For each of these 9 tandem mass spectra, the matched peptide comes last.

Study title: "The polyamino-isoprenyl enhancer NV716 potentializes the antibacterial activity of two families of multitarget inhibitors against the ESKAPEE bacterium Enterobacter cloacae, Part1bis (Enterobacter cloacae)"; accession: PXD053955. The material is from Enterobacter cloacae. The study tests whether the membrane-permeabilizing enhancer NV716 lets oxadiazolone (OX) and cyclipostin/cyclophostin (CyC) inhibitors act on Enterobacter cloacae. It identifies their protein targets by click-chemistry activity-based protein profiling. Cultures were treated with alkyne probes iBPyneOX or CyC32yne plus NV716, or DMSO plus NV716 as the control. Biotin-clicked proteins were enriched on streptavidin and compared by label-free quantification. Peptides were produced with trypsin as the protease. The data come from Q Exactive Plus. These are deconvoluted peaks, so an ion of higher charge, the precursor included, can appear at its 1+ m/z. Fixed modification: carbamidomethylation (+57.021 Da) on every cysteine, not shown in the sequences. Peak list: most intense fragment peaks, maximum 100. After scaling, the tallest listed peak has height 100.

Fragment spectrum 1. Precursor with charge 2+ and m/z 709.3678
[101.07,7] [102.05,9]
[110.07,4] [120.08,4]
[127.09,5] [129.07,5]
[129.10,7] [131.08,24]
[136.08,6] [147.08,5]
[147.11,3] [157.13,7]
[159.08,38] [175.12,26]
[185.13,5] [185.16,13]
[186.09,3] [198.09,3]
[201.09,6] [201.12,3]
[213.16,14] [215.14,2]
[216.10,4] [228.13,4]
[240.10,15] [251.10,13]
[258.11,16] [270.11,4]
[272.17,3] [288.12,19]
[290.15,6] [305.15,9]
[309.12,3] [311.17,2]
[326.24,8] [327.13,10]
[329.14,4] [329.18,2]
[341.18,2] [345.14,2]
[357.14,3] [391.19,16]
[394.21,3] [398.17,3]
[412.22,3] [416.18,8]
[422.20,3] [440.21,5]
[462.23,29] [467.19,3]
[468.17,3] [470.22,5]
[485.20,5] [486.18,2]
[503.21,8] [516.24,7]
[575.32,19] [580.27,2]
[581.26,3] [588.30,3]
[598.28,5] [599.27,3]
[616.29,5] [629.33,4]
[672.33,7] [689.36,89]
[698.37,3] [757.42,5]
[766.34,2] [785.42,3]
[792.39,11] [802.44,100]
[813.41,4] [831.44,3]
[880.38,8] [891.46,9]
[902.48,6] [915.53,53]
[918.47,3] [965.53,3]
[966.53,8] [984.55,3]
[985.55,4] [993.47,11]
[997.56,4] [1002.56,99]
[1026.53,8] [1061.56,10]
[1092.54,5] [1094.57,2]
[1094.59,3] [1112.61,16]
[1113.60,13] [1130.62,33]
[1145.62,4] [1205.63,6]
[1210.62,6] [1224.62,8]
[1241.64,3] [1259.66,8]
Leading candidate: SAEQSLINLATDR - 0.99
Assignments: 802.44 is y7+; 1002.56 is y9+; 689.36 is y6+; 915.53 is y8+; 159.08 is b2+; 1130.62 is y10+; 462.23 is y4+; 175.12 is y1+; 131.08 is a2+; 575.32 is y5+; 288.12 is b3+; 1112.61 is y10-H2O+; 391.19 is y3+; 258.11 is internal EQ; 240.10 is internal EQ-H2O; 1113.60 is y10-NH3+; 327.13 is internal EQS-H2O; 102.05 is immonium E; 1259.66 is y11+; 416.18 is b4+; 503.21 is b5+; 101.07 is immonium Q; 672.33 is y6-NH3+; 157.13 is internal LA-CO; 290.15 is y2+; 201.09 is internal AE; 485.20 is b5-H2O+; 598.28 is b6-H2O+; 185.13 is internal LA; 616.29 is b6+; 270.11 is b3-H2O+; 329.14 is internal AEQ; 216.10 is internal QS; 228.13 is internal IN; 1241.64 is y11-H2O+; 785.42 is y7-NH3+; 198.09 is internal QS-H2O; 588.30 is a6+; 984.55 is y9-H2O+; 398.17 is b4-H2O+; 201.12 is internal SL; 599.27 is b6-NH3+; 345.14 is internal EQS; 311.17 is internal QSL-H2O; 486.18 is b5-NH3+; 329.18 is internal QSL

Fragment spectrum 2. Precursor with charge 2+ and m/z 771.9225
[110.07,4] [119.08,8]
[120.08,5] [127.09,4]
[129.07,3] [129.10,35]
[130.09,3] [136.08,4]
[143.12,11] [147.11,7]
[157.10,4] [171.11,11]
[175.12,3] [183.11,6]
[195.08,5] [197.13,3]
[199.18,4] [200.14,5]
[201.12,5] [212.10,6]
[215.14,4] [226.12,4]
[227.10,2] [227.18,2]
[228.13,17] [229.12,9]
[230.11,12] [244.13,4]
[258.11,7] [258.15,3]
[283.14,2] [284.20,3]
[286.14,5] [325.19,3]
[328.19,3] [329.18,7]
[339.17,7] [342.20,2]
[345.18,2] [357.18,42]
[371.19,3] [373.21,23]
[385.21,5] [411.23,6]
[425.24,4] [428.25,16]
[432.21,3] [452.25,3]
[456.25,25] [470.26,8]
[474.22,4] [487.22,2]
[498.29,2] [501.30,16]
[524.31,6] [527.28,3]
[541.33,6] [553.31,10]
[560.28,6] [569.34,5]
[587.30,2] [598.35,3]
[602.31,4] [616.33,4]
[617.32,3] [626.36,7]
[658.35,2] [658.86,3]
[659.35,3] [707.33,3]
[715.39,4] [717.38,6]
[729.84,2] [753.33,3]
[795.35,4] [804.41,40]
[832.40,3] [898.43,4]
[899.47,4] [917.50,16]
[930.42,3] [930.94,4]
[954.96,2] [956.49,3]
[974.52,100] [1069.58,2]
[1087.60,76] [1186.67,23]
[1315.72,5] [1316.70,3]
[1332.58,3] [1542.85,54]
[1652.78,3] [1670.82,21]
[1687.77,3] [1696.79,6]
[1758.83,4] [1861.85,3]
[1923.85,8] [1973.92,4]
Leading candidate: AGVEVLGISTDKPEK - 0.99
Assignments: 974.52 is y9+; 1087.60 is y10+; 1542.85 is parent+; 357.18 is b4+; 804.41 is y7+; 129.10 is y1-H2O+; 456.25 is b5+; 1186.67 is y11+; 373.21 is y3+; 228.13 is b3+; 428.25 is a5+; 917.50 is y8+; 501.30 is y4+; 171.11 is internal LG; 143.12 is internal LG-CO; 229.12 is internal VE; 626.36 is b7+; 329.18 is a4+; 147.11 is y1+; 339.17 is b4-H2O+; 717.38 is y6+; 183.11 is internal IS-H2O; 541.33 is a6+; 569.34 is b6+; 200.14 is a3+; 1315.72 is y12+; 286.14 is internal GVE; 201.12 is internal IS; 385.21 is internal GVEV; 157.10 is internal GV; 244.13 is internal DK; 616.33 is y5+; 130.09 is y1-NH3+; 598.35 is a7+; 129.07 is b2+; 328.19 is internal VEV; 258.15 is y2-H2O+; 284.20 is internal LGI; 432.21 is internal STDK; 227.10 is internal PE; 345.18 is internal TDK; 342.20 is internal EVL

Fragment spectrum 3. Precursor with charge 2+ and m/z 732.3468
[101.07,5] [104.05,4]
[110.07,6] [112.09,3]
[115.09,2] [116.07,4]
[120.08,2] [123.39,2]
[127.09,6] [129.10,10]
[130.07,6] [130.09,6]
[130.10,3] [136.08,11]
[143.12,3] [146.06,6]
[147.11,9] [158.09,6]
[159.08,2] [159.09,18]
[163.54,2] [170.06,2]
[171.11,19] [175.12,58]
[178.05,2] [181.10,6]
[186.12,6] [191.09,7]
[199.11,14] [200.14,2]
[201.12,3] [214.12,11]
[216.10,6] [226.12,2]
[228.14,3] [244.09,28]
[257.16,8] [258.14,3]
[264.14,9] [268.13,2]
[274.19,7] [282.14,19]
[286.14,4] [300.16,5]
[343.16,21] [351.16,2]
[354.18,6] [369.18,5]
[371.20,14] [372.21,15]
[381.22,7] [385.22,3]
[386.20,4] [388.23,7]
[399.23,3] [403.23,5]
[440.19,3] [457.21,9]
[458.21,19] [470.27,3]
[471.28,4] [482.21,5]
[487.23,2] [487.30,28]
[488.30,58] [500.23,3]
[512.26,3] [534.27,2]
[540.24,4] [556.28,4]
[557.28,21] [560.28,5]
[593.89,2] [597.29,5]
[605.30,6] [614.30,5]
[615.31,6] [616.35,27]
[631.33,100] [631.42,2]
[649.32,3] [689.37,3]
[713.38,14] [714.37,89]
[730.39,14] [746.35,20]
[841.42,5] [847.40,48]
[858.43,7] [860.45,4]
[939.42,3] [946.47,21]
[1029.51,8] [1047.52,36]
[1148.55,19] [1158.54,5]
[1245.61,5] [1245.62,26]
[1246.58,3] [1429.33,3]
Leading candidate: MSPTTVTDPMQQK - 0.99
Assignments: 631.33 is y5+; 847.40 is y7+; 1047.52 is y9+; 946.47 is y8+; 746.35 is y6+; 282.14 is internal PTT-H2O; 1148.55 is y10+; 129.10 is y1-H2O+; 147.11 is y1+; 257.16 is y2-H2O+; 1029.51 is y9-H2O+; 191.09 is a2+; 130.09 is y1-NH3+; 1245.61 is y11+; 101.07 is immonium Q; 300.16 is internal PTT; 403.23 is y3+; 614.30 is y5-NH3+; 104.05 is immonium M; 386.20 is y3-NH3+; 399.23 is internal PTTV; 258.14 is y2-NH3+; 385.22 is y3-H2O+; 534.27 is y4+

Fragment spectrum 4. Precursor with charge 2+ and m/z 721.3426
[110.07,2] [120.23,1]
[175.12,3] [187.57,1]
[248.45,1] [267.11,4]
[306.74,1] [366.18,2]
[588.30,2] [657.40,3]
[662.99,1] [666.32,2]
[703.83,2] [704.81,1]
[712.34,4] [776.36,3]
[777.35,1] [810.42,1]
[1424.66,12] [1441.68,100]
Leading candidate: HEVKGDSDENRR - 0.90
Assignments: 1441.68 is parent+; 267.11 is b2+; 712.34 is parent-H2O++; 175.12 is y1+; 776.36 is y6+; 588.30 is y10++; 666.32 is b6+; 366.18 is b3+; 110.07 is immonium H

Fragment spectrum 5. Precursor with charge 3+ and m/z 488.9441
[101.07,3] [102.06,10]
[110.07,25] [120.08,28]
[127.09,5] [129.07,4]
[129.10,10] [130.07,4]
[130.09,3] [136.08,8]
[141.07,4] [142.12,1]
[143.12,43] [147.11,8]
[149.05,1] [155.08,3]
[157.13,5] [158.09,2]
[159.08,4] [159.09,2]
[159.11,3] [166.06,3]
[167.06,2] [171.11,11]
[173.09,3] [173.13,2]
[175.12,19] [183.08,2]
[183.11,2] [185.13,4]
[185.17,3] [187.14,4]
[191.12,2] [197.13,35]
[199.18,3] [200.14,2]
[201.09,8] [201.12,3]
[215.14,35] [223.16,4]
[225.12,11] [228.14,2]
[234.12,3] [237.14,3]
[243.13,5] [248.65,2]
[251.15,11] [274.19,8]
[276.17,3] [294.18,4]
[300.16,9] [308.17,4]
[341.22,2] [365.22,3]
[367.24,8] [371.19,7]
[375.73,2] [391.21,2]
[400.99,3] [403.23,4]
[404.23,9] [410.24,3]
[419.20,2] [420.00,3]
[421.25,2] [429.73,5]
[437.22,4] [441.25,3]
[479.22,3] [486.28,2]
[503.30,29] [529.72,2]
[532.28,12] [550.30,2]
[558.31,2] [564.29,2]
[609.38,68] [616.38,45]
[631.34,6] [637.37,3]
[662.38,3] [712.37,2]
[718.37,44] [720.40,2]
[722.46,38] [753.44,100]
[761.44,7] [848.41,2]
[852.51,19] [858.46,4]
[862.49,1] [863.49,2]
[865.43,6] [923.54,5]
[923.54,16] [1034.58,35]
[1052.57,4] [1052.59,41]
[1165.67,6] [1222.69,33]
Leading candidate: ELGIEAVHLVQTR - 0.99
Assignments: 753.44 is y6+; 616.38 is y5+; 143.12 is internal LG-CO; 1052.59 is y9+; 1034.58 is y9-H2O+; 215.14 is a2+; 1222.69 is y11+; 503.30 is y4+; 110.07 is immonium H; 852.51 is y7+; 175.12 is y1+; 923.54 is y8+; 225.12 is b2-H2O+; 171.11 is internal LG; 251.15 is internal HL; 102.06 is a1+; 300.16 is b3+; 404.23 is y3+; 201.09 is internal EA; 371.19 is internal GIEA; 1165.67 is y10+; 243.13 is b2+; 223.16 is internal HL-CO; 308.17 is internal AVH; 437.22 is internal EAVH; 237.14 is internal VH; 276.17 is y2+; 173.09 is internal EA-CO; 101.07 is immonium Q; 158.09 is y1-NH3+; 228.14 is internal VQ; 200.14 is internal VQ-CO; 183.08 is internal EA-H2O; 421.25 is internal AVHL; 341.22 is internal LVQ

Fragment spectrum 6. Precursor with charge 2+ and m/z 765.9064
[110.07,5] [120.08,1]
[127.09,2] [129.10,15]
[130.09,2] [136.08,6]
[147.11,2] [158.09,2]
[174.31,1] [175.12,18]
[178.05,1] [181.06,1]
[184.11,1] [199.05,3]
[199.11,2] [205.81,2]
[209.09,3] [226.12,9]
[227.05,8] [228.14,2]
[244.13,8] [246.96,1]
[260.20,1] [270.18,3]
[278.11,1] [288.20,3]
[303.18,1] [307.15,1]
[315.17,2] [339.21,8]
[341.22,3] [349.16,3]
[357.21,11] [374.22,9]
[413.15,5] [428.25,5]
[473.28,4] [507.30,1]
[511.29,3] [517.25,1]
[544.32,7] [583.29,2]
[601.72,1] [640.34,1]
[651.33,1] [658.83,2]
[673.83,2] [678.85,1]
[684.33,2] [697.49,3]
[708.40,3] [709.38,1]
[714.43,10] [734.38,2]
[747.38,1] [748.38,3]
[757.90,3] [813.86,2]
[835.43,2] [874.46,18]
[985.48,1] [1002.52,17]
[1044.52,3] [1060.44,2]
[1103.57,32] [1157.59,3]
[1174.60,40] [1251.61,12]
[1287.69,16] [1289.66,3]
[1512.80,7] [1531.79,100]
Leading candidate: DKLATQCGLAVAQR - 0.99
Assignments: 1174.60 is y11+; 1103.57 is y10+; 175.12 is y1+; 874.46 is y8+; 1002.52 is y9+; 1287.69 is y12+; 357.21 is b3+; 714.43 is y7+; 374.22 is y3+; 226.12 is b2-H2O+; 244.13 is b2+; 339.21 is b3-H2O+; 544.32 is y5+; 428.25 is b4+; 473.28 is y4+; 708.40 is y13++; 341.22 is internal GLAV; 511.29 is b5-H2O+; 158.09 is y1-NH3+; 303.18 is y2+; 678.85 is b13++

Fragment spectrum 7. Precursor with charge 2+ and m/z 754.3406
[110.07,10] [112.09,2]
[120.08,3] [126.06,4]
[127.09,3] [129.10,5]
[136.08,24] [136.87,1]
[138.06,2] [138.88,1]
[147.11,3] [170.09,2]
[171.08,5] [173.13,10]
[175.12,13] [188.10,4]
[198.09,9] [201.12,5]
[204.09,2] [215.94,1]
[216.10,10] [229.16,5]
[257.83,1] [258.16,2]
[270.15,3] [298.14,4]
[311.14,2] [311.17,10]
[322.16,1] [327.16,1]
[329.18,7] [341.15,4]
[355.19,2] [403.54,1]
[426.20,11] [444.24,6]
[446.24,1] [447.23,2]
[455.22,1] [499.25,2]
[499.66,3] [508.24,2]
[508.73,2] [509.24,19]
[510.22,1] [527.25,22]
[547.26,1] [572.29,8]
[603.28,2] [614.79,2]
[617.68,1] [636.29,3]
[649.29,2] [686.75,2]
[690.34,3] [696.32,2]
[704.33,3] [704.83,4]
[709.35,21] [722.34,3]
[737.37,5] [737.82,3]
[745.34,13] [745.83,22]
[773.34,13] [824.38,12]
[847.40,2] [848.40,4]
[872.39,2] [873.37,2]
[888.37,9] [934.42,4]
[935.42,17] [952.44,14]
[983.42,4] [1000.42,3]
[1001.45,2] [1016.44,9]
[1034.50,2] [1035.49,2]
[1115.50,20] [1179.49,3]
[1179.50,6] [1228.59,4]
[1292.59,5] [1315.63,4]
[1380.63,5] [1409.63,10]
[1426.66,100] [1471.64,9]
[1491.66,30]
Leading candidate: QSLYQDHQWM[+15.9949]R - 0.99
Assignments: 136.08 is immonium Y; 745.83 is parent-NH3++; 709.35 is y5-CH4SO+; 1115.50 is y8-CH4SO+; 952.44 is y7-CH4SO+; 175.12 is y1+; 745.34 is parent-H2O++; 773.34 is y5+; 824.38 is y6-CH4SO+; 110.07 is immonium H; 216.10 is b2+; 311.17 is b3-H2O+; 198.09 is b2-H2O+; 888.37 is y6+; 1016.44 is y7+; 572.29 is y4-CH4SO+; 329.18 is b3+; 444.24 is y3-CH4SO+; 1179.50 is y8+; 1292.59 is y9+; 188.10 is a2+; 1315.63 is y10-CH4SO+; 1228.59 is y9-CH4SO+; 983.42 is b8-NH3+; 636.29 is y4+; 112.09 is immonium R-NH3; 508.73 is y7++; 508.24 is y3+; 872.39 is b7+; 258.16 is y2-CH4SO+; 603.28 is b5-NH3+; 322.16 is y2+

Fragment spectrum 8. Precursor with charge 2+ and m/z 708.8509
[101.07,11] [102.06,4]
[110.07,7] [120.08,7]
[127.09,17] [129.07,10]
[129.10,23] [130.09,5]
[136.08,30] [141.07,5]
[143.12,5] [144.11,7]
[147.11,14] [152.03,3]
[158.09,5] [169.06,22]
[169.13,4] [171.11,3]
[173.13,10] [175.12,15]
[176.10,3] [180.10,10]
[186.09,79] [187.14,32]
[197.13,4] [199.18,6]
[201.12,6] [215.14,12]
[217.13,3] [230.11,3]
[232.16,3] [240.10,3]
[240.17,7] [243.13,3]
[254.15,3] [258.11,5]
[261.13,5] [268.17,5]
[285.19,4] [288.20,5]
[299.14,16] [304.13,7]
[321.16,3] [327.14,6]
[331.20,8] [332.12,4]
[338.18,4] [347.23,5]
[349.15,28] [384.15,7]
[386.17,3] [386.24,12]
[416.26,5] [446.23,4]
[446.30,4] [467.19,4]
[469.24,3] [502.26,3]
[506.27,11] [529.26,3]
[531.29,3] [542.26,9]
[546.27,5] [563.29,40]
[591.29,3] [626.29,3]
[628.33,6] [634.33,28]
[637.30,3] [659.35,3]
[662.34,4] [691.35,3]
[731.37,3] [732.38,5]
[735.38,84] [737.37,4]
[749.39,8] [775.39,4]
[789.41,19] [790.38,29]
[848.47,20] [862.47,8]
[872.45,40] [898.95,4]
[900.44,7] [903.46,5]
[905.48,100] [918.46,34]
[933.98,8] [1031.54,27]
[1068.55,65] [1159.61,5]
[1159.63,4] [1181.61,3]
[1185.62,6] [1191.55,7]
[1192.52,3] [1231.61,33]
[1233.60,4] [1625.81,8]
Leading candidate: GQYYGITAGPAYR - 0.99
Assignments: 905.48 is y9+; 735.38 is y7+; 186.09 is b2+; 1068.55 is y10+; 563.29 is y5+; 1231.61 is y11+; 187.14 is internal IT-CO; 136.08 is immonium Y; 349.15 is b3+; 634.33 is y6+; 169.06 is b2-NH3+; 848.47 is y8+; 299.14 is internal YY-CO; 175.12 is y1+; 215.14 is internal IT; 506.27 is y4+; 101.07 is immonium Q; 129.07 is internal AG; 384.15 is internal YYG; 327.14 is internal YY; 143.12 is internal GI-CO; 158.09 is a2+; 546.27 is y5-NH3+; 332.12 is b3-NH3+; 338.18 is y2+; 197.13 is internal IT-H2O; 321.16 is a3+; 230.11 is internal TAG; 171.11 is internal GI

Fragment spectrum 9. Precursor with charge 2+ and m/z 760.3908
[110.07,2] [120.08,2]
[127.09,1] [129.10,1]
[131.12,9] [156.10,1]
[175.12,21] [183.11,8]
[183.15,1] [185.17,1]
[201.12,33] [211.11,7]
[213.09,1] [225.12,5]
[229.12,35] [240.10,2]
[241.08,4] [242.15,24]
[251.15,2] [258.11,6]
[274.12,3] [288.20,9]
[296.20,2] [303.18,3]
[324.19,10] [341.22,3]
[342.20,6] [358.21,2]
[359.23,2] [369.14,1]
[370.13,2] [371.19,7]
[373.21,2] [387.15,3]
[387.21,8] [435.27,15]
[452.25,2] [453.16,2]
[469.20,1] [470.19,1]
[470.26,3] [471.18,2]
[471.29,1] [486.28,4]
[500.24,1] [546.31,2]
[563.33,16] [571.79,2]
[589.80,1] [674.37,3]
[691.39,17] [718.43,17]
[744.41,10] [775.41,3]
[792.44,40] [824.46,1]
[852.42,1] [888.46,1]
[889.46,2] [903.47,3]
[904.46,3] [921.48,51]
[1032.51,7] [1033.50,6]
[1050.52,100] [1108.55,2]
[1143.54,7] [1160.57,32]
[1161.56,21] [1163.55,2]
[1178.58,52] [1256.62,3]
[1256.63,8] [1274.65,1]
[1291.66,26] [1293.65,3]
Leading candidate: EVLQEETQQFLR - 0.99
Assignments: 1050.52 is y8+; 1178.58 is y9+; 921.48 is y7+; 792.44 is y6+; 229.12 is b2+; 201.12 is a2+; 1160.57 is y9-H2O+; 1291.66 is y10+; 242.15 is internal LQ; 1161.56 is y9-NH3+; 175.12 is y1+; 691.39 is y5+; 563.33 is y4+; 435.27 is y3+; 324.19 is b3-H2O+; 288.20 is y2+; 211.11 is b2-H2O+; 371.19 is internal LQE; 1032.51 is y8-H2O+; 258.11 is internal QE; 1033.50 is y8-NH3+; 342.20 is b3+; 341.22 is internal VLQ; 674.37 is y5-NH3+; 775.41 is y6-NH3+; 387.15 is internal QEE; 903.47 is y7-H2O+; 904.46 is y7-NH3+; 470.26 is b4+; 452.25 is b4-H2O+; 546.31 is y4-NH3+; 240.10 is internal QE-H2O; 120.08 is immonium F; 1274.65 is y10-NH3+; 369.14 is internal QEE-H2O; 500.24 is internal LQEE; 589.80 is y9++